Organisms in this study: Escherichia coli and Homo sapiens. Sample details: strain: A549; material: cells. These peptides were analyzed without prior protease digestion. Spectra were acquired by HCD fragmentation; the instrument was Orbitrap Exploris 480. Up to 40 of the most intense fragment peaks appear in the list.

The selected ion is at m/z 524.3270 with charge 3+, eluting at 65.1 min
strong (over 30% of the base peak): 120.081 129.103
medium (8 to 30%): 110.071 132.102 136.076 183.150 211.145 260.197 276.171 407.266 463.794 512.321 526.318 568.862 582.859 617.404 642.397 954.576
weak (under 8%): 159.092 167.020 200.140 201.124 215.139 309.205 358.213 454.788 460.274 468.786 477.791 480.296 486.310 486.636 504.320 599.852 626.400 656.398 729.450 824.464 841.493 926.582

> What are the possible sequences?
EIRVKTNLPIFKL
Confidence in the match: firm

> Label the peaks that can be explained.
120.081	Imm-F
132.102	y1
215.139	a2
260.197	y2
309.205	y5²⁺
358.213	internal PIF
407.266	y3
468.786	b8-H2O²⁺
477.791	b8²⁺
480.296	b4-H2O
486.310	internal PIFK
526.318	b9²⁺
582.859	b10²⁺
617.404	y5
626.400	b5
656.398	b11²⁺
824.464	b7-NH3
841.493	b7
926.582	a8
954.576	b8

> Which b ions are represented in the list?
b5, b7, b8, b9, b10 and b11.

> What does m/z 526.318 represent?
m/z 526.318 is assigned as b9²⁺, that is, the first 9 residues (EIRVKTNLP), charge 2+.

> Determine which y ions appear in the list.
y1, y2, y3 and y5.

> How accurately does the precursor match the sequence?
The calculated m/z equals 524.3275; accordingly, the error equals -0.9 ppm.